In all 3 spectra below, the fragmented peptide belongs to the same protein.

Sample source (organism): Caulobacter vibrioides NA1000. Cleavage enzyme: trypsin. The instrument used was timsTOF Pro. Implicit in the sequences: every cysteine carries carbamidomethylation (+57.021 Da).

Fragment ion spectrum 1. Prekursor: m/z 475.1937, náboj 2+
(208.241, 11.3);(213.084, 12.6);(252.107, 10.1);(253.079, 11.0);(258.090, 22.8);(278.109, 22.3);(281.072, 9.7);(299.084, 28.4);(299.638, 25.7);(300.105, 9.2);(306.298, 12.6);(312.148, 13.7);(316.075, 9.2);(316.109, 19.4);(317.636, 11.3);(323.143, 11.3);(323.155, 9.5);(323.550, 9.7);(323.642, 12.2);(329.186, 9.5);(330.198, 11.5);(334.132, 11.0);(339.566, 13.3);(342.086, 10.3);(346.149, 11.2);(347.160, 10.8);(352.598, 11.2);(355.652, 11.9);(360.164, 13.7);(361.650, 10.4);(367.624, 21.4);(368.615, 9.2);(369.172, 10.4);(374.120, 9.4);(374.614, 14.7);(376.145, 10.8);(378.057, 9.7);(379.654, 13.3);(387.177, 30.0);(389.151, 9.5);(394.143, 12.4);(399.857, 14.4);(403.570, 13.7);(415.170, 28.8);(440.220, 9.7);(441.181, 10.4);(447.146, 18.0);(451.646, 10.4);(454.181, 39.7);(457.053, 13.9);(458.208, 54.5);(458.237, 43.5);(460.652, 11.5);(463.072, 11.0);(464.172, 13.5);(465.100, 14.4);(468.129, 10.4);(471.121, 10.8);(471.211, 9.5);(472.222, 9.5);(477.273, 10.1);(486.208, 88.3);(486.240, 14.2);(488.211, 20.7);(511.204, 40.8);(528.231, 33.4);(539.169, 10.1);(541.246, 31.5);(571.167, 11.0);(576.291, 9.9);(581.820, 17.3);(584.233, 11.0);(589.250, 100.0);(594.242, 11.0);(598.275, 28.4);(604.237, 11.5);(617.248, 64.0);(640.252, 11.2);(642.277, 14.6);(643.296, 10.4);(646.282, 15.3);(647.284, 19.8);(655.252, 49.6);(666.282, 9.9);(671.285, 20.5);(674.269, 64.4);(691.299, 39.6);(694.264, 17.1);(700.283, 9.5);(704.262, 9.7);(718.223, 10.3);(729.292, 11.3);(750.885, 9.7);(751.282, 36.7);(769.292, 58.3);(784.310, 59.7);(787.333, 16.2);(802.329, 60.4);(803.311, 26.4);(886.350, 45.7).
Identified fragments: 252.107: internal GGH, 278.109: b3, 316.109: y3-NH3, 323.143: internal GGHA, 387.177: a4, 415.170: b4, 447.146: y4-NH3, 464.172: y4, 486.208: b5, 589.250: a6, 617.248: b6, 655.252: y6-NH3, 674.269: b7, 729.292: y7, 769.292: y8-NH3, 784.310: b8-H2O, 802.329: b8
Hits:
* YGGHAMGQE, secure

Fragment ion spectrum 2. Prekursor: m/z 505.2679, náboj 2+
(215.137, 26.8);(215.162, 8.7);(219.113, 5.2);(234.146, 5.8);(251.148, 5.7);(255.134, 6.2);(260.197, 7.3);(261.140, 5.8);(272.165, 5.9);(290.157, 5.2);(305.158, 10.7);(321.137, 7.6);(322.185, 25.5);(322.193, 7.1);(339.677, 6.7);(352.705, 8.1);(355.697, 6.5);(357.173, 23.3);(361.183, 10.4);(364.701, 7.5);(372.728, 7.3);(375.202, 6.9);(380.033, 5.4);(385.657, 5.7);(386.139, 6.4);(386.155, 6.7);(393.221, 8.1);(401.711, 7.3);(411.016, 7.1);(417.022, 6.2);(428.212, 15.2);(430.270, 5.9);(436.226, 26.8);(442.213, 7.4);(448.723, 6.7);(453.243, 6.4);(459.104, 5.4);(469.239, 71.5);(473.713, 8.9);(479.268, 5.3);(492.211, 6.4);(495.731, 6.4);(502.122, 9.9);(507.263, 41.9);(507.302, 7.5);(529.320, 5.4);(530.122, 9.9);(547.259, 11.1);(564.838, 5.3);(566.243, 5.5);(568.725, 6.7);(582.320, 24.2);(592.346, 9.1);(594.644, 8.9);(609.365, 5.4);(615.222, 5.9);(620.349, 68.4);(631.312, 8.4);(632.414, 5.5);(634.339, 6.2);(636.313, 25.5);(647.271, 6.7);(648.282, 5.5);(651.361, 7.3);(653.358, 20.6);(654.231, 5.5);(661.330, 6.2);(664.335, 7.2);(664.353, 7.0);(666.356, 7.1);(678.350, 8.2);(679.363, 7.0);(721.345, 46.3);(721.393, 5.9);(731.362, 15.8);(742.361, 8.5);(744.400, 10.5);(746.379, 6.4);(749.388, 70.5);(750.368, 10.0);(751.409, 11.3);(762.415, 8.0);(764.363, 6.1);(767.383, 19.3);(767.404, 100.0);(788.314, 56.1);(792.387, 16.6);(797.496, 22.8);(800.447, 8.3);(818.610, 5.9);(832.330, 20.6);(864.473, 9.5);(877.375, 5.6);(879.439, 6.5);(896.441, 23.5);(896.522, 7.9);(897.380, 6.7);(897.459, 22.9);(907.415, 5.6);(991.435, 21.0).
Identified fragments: 215.137: a2, 261.140: y2, 322.185: internal AIH, 339.677: b6 2+, 357.173: b3, 375.202: b7 2+, 393.221: internal AIHA, 428.212: b4, 436.226: internal NAIH, 448.723: y8 2+, 469.239: y4, 582.320: y5, 653.358: y6, 661.330: b6-NH3, 678.350: b6, 721.393: a7, 749.388: b7, 750.368: y7-NH3, 767.404: y7, 896.441: y8
Hits:
* LENAIHAIE, secure

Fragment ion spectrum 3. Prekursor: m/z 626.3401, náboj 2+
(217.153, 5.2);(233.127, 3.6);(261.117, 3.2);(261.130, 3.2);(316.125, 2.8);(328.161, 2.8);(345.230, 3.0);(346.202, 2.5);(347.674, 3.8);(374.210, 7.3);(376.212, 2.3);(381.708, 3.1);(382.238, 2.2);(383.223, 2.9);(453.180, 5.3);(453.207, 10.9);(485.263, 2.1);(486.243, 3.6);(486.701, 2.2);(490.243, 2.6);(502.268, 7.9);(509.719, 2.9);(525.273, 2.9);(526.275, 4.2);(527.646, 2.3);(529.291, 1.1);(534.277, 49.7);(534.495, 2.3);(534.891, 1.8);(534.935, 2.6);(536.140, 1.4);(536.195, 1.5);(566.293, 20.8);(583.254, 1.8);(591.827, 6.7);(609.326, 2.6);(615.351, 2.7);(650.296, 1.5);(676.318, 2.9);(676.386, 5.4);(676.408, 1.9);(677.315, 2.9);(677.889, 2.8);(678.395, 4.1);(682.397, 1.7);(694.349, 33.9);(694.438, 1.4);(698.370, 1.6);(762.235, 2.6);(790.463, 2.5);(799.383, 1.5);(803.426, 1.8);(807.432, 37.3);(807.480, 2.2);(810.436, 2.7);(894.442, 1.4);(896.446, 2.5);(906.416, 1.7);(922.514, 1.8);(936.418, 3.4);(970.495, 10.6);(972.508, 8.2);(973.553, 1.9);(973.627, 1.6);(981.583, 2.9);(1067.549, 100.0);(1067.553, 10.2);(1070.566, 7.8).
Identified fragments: 453.207: y3, 525.273: y8-H2O 2+, 534.277: y8 2+, 566.293: y4, 615.351: internal PYIQI, 694.349: y5, 807.432: y6, 970.495: y7, 1067.553: y8
Hits:
* ALPYIQIYDR, secure

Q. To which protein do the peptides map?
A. Acetylglutamate kinase (argB, B8GYF5).

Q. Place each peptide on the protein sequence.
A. ALPYIQIYDR (19-28), YGGHAMGQE (35-43), LENAIHAIE (263-271).

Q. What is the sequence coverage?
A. They account for 28 of the protein's 304 residues (9%).